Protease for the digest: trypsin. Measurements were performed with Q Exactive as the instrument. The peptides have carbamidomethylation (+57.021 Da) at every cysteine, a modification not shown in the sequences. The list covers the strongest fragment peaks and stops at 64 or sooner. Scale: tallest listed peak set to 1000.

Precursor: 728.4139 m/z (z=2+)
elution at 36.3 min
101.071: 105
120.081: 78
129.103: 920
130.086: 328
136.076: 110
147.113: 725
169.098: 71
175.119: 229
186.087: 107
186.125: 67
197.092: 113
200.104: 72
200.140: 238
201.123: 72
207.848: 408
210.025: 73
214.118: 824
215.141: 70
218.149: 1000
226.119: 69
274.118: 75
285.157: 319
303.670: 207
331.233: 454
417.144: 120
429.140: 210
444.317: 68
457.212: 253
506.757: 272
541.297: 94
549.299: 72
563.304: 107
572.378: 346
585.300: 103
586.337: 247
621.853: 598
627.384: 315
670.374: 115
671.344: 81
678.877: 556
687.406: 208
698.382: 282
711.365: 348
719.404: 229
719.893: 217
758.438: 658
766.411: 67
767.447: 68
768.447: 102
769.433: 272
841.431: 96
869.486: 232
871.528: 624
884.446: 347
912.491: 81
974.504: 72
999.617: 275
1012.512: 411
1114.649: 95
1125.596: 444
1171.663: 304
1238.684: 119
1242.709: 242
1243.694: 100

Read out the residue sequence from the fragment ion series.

In neutral form, the 2+ precursor at m/z 728.4139 has a mass of 1454.813 Da.

Reading from the C-terminal end, the y series starts at water plus a proton (19.018):
y1 147.113: +128.095 = K
y2 218.149: +71.036 = A
y3 331.233: +113.084 = L/I
y4 444.317: +113.084 = L/I
y5 572.378: +128.061 = Q
y6 687.406: +115.028 = D
y7 758.438: +71.032 = A
y8 871.528: +113.090 = L/I
y9 999.617: +128.089 = K
y10 1114.649: +115.032 = D
y11 1171.663: +57.014 = G
y12 1242.709: +71.046 = A
Final y -> MH+: 213.11 = a gap that may be G + R, or N + V (this step gives no order)

b series | from N-terminus | start H+ (1.007):
b2 214.118: +213.111 = a gap that may be G + R, or N + V (this step gives no order)
b3 285.157: +71.039 = A
b5 457.212: +172.055 = a gap that may be D + G (this step gives no order)
b6 585.300: +128.088 = K
b7 698.382: +113.082 = L/I
b8 769.433: +71.051 = A
b9 884.446: +115.013 = D
b10 1012.512: +128.066 = Q
b11 1125.596: +113.084 = L/I
b12 1238.684: +113.088 = L/I
What is left from the last b ion to MH+ less water: 199.13 = a gap that may be A + K (this step gives no order)

Reading, N- to C-terminus: [gap 213.111]AGDKLADQLLAK (unresolved stretches are given as masses). I and L are not distinguished.

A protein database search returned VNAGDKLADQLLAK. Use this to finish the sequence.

213.111: VN, 213.111 by calculation
The peptide's calculated mass is 1454.809 Da.

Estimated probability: 99%
Annotated peaks: {"imm Q": 101.07, "y1-H2O": 129.10, "y1-NH3": 130.09, "y1": 147.11, "int NA": 186.09, "a2": 186.13, "b2-NH3": 197.09, "y2-H2O": 200.14, "y2-NH3": 201.12, "b2": 214.12, "y2": 218.15, "b3": 285.16, "y3": 331.23, "y4": 444.32, "b5": 457.21, "b10++": 506.76, "b11++": 563.30, "y5": 572.38, "b6": 585.30, "y11++": 586.34, "y12++": 621.85, "y6-NH3": 670.37, "y13++": 678.88, "y6": 687.41, "b7": 698.38, "parent-H2O++": 719.40, "parent-NH3++": 719.89, "y7": 758.44, "b8": 769.43, "y8": 871.53, "b9": 884.45, "y9": 999.62, "b10": 1012.51, "y10": 1114.65, "b11": 1125.60, "y11": 1171.66, "b12": 1238.68, "y12": 1242.71}